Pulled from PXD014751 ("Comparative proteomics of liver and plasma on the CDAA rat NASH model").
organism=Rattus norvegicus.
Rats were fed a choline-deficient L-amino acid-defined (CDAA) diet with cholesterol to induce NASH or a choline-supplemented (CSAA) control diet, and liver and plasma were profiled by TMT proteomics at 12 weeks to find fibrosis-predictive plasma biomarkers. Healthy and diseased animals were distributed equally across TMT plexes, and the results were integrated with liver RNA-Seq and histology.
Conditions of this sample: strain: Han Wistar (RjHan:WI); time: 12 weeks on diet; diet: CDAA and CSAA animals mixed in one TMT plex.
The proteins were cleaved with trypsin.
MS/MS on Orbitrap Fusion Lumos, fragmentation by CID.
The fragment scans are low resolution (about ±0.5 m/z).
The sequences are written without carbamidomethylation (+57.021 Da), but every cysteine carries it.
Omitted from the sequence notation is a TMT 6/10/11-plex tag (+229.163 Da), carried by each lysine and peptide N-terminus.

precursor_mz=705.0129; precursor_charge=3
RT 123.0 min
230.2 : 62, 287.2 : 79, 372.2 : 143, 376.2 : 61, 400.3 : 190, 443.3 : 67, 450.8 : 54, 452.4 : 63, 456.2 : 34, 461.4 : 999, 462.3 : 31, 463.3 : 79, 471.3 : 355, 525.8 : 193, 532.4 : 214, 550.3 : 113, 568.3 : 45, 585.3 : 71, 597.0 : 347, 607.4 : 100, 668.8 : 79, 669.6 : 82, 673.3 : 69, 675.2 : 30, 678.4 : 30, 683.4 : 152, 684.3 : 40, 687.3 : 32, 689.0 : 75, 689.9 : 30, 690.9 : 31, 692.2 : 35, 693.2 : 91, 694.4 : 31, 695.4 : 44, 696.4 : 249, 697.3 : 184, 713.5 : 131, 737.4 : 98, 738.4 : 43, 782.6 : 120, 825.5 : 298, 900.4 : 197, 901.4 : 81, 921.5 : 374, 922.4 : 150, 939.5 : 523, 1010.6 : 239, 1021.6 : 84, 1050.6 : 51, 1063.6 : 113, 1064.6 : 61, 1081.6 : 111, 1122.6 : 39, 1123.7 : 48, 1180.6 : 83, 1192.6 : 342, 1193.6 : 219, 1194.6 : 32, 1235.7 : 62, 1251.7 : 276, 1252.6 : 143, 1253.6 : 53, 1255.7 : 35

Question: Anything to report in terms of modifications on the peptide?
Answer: No, none to report.

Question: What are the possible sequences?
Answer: YSSGIYYEPNCSSK
Probability correct: 0.99

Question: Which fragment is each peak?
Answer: 461.4 y6++, 921.5 y6+, 597.0 b8++, 1192.6 b8+, 1193.6 b8+ M+1, 532.4 b7++ or y3-H2O+, 900.4 b6+, 525.8 y7++, 922.4 y6+ M+1, 782.6 b11++, 1063.6 b7+, 550.3 y3+, 607.4 y8++, 737.4 b5+, 693.2 y4-NH3+ or b10-H2O++, 901.4 b6+ M+1, 463.3 y2+, 689.0 y9++, 376.2 y1+, 1064.6 b7+ M+1, 1050.6 y7+, 738.4 b5+ M+1

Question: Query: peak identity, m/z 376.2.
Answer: That peak, m/z 376.2, is y1+: the last residue (K), charge 1+.